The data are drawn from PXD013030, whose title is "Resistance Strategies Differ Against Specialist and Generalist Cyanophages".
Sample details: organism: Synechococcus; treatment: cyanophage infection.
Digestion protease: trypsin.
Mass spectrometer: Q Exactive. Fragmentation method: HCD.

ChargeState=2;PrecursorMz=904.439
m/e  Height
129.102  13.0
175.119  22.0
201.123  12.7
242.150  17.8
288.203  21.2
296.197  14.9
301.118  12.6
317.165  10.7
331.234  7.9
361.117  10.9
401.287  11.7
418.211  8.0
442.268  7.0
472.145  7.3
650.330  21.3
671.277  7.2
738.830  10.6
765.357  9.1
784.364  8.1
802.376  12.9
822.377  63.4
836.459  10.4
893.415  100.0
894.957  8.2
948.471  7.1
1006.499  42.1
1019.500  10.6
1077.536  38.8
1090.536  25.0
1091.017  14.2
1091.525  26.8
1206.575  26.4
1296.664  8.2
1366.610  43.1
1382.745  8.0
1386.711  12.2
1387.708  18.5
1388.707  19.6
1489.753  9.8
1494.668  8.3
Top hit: LSLQC[+57.0215]EAIAGDTC[+57.0215]TIR
Est. probability: 0.99
Theoretical neutral mass: 1806.8604 Da
Bonds covered: 12 of 15
Order not shown by the fragments: L1-S2, T12-T14
Peaks accounted for: 175.119 y1, 201.123 b2, 242.150 int(LQ), 288.203 y2, 296.197 b3-H2O, 361.117 int(C[+57.0215]EA), 442.268 b4, 650.330 y5, 738.830 y13-H2O^2, 765.357 y6, 784.364 b7-H2O, 802.376 b7, 822.377 y7, 893.415 y8, 1006.499 y9, 1077.536 y10, 1206.575 y11, 1366.610 y12, 1494.668 y13